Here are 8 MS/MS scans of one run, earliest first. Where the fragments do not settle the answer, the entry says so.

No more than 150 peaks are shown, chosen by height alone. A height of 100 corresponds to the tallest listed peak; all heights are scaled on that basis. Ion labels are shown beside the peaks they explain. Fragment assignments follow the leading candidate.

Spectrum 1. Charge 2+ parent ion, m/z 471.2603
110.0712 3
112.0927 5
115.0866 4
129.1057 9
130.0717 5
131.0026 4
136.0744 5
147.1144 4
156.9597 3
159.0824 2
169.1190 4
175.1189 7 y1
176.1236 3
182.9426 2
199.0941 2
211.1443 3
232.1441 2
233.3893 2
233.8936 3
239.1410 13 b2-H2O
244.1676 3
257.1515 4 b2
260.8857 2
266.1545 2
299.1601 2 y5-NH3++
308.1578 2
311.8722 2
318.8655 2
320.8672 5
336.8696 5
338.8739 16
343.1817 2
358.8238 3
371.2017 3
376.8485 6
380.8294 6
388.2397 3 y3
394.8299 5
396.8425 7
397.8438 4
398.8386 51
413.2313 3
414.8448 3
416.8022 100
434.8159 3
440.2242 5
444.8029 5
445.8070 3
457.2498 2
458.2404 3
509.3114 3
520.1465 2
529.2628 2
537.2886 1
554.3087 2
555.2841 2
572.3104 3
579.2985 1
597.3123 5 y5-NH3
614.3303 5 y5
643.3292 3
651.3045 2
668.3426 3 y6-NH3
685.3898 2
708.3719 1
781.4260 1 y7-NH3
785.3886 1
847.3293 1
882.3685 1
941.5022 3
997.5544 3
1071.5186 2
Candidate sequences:
1. [+42.0106]-TIAPEGRR: 55%

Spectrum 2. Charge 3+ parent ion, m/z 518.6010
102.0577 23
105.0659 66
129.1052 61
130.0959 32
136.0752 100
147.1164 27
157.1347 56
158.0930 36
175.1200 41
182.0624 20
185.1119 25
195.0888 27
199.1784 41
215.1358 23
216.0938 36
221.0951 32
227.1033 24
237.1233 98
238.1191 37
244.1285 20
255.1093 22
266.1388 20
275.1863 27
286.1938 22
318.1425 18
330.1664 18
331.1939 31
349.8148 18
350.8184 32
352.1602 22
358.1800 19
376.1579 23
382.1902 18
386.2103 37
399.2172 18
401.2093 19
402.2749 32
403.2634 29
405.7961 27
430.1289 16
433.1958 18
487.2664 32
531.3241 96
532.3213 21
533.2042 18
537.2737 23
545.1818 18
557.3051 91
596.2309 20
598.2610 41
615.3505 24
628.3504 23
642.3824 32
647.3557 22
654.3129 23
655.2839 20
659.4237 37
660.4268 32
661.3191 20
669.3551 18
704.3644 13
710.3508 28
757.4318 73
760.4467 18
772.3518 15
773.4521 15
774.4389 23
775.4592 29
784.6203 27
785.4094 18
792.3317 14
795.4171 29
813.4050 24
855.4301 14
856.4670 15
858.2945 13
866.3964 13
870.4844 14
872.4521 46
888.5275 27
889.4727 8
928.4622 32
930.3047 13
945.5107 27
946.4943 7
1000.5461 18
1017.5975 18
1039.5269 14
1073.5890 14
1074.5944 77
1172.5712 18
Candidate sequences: unidentified

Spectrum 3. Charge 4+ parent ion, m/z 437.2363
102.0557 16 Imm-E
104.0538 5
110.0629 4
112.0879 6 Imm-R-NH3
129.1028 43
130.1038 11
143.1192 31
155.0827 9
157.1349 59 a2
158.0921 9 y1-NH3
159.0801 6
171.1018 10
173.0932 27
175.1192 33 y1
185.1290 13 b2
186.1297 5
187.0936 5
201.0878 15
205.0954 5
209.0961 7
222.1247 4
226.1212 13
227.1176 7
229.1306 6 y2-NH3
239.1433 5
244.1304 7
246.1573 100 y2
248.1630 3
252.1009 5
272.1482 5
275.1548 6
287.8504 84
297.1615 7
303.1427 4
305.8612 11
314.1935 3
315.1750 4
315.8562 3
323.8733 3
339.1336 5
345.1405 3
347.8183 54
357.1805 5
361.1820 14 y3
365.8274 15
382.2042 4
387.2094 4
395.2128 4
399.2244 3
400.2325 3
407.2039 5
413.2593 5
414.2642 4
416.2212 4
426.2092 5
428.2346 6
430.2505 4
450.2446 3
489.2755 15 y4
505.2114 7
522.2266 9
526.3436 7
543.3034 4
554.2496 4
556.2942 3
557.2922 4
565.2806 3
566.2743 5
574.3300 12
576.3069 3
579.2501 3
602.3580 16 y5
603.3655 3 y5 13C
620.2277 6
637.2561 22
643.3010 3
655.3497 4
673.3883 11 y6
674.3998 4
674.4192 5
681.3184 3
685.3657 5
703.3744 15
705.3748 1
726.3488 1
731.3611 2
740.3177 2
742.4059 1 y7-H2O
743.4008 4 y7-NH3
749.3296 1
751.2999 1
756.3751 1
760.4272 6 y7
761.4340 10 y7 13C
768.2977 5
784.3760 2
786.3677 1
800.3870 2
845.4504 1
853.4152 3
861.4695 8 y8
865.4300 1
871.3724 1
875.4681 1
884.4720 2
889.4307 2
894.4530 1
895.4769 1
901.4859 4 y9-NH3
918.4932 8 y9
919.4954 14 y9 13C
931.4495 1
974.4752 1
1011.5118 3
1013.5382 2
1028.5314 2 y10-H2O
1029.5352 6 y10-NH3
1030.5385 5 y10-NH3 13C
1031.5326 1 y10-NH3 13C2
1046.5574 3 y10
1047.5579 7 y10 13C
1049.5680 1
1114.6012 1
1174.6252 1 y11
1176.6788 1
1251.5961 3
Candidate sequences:
1. ALAEADKQGTSALKDAR via the M+1 peak: 90%
PTMs: none
Probable second peptide in the scan: RYSDDMIVRR (3+), giving 407.2039 [b3], 522.2266 [b4], 637.2561 [b5], 768.2977 [b6]

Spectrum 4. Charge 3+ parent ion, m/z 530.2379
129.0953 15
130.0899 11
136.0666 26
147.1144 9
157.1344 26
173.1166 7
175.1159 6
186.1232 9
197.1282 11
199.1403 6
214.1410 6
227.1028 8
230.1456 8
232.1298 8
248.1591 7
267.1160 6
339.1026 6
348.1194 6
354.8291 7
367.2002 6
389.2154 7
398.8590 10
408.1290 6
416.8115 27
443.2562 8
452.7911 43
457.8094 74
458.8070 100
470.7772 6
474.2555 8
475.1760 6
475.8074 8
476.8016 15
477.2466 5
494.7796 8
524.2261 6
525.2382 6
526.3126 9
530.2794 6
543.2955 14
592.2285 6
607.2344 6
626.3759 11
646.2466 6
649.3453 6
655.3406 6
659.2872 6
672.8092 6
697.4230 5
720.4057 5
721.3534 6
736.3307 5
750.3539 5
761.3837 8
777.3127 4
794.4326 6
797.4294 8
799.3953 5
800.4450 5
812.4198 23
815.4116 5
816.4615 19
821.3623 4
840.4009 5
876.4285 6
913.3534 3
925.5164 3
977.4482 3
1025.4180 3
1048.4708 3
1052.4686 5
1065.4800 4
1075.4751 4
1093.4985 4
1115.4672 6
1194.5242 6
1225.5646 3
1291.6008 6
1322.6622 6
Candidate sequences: no confident match

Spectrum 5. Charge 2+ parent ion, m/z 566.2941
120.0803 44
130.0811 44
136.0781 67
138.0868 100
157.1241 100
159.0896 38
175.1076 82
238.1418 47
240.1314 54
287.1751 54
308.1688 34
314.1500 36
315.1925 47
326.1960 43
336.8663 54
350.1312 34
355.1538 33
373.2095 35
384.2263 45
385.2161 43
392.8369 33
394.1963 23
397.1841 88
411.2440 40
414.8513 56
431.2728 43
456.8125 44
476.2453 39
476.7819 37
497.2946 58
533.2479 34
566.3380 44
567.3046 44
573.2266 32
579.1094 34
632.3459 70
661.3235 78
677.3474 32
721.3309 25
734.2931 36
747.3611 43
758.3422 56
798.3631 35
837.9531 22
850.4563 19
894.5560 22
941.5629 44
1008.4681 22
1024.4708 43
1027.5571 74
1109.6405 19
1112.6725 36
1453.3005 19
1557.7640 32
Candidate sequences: not identified

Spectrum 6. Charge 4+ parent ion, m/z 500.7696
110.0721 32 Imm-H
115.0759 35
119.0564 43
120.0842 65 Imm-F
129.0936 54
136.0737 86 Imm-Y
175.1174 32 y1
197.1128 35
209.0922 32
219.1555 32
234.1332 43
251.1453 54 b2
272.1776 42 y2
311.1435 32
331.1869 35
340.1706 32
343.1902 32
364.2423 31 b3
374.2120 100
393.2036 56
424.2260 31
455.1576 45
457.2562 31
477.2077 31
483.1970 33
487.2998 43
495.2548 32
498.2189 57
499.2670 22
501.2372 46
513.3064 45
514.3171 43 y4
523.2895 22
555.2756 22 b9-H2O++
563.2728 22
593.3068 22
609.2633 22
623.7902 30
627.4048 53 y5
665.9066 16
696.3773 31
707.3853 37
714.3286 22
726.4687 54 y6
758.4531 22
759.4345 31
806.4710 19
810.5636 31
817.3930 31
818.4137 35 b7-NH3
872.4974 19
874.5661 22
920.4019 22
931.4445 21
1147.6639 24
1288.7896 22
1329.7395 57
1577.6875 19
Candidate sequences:
1. IHINEDLEYFVLNKPR: 85%
PTMs: none
Protein: Pseudouridine synthase (Cgl1426, Q8NQK8)
Protein's organism: Corynebacterium glutamicum

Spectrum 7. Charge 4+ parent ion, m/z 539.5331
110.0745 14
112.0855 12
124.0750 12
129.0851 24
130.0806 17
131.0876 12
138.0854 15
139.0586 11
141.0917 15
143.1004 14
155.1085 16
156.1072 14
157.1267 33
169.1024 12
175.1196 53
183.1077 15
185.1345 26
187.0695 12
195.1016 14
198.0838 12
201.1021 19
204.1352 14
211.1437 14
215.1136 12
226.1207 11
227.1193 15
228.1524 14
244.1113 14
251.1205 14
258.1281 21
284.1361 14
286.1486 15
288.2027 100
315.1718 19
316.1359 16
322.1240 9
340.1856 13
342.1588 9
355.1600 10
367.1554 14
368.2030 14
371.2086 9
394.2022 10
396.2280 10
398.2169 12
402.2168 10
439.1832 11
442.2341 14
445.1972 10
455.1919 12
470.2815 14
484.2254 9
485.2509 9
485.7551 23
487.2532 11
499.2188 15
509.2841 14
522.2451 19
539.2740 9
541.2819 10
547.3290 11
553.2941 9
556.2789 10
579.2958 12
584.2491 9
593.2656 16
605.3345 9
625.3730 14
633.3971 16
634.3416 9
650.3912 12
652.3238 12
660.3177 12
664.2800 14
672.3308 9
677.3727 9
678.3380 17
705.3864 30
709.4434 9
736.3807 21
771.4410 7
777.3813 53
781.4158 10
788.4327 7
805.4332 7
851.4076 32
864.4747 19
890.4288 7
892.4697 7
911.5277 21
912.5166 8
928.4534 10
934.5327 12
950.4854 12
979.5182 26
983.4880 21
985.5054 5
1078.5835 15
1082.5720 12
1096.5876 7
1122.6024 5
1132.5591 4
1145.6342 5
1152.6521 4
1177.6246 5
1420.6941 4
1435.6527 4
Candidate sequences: unidentified

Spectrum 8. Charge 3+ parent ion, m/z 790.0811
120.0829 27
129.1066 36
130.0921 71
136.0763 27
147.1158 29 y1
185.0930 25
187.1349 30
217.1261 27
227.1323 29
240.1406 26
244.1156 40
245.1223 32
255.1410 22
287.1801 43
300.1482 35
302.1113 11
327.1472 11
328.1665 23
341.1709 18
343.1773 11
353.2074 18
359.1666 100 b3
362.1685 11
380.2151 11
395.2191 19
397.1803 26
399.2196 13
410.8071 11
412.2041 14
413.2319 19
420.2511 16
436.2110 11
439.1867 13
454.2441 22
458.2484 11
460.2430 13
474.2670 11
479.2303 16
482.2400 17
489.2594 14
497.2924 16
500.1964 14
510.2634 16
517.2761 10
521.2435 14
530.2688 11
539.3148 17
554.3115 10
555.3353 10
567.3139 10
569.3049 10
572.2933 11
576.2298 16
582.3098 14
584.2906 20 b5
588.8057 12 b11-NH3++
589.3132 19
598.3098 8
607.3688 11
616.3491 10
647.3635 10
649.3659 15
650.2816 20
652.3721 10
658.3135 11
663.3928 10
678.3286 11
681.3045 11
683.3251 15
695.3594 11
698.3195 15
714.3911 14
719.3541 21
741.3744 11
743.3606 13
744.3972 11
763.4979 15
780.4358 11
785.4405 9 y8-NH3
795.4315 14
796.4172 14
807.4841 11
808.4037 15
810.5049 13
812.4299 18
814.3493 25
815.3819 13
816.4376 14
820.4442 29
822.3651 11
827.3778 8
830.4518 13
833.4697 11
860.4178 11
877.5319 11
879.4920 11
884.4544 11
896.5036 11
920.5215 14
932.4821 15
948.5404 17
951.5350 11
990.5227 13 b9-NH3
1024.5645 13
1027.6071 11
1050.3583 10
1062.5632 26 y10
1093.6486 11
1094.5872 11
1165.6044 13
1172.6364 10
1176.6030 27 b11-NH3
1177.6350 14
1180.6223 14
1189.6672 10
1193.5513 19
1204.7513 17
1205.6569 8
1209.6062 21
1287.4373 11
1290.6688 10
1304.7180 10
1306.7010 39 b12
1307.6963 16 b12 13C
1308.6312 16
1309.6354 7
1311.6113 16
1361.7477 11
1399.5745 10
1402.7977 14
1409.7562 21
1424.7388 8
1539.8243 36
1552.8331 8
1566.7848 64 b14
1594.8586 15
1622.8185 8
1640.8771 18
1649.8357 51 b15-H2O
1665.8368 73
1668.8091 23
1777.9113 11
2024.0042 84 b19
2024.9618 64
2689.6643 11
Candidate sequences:
1. SRDPQRPGIGEIMETLGADVVK: 35%

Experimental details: Source organism: Corynebacterium glutamicum ATCC 13032. Recorded for this sample: strain: ATCC 13032; genotype: wild type; material: cells; medium: glucose minimal medium; time: late exponential phase; treatment: regular iron; dose: 36 µM iron. The proteins were cleaved with trypsin. The instrument in this experiment was TripleTOF 6600.